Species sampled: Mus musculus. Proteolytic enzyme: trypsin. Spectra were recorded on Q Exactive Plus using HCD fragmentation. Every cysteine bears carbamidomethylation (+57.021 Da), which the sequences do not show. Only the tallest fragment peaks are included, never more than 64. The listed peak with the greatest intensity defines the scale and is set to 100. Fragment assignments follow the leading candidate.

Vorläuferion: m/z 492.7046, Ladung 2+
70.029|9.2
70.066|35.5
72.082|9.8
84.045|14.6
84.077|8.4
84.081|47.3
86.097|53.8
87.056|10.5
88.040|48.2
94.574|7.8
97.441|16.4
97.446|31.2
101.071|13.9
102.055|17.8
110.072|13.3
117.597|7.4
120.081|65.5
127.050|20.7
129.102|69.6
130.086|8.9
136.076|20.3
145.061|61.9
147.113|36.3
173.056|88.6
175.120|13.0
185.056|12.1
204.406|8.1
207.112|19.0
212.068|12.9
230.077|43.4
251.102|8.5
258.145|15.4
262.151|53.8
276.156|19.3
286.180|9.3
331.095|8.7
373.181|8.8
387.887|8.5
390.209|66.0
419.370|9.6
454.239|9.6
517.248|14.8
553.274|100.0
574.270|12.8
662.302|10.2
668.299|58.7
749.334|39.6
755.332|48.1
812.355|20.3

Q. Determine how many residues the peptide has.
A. It contains 9 residues.

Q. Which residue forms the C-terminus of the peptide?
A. R, that is, arginine.

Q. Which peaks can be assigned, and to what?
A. 175.120 -> y1 +R, 262.151 -> y2 +S, 390.209 -> y3 +Q, 553.274 -> y4 +Y, 668.299 -> y5 +D, 755.332 -> y6 +S, 812.355 -> y7 +G, 173.056 -> b2 +DG, 230.077 -> b3 +G, 373.181 -> y3-17, 212.068 -> b3-18, 88.040 -> a1, 145.061 -> a2, 84.045 -> imm(Q-17), 101.071 -> imm(Q), 136.076 -> imm(Y)

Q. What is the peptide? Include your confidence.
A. DGGSDYQSR (high)

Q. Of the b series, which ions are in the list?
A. b2 and b3.

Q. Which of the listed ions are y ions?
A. y1, y2, y3, y4, y5, y6 and y7.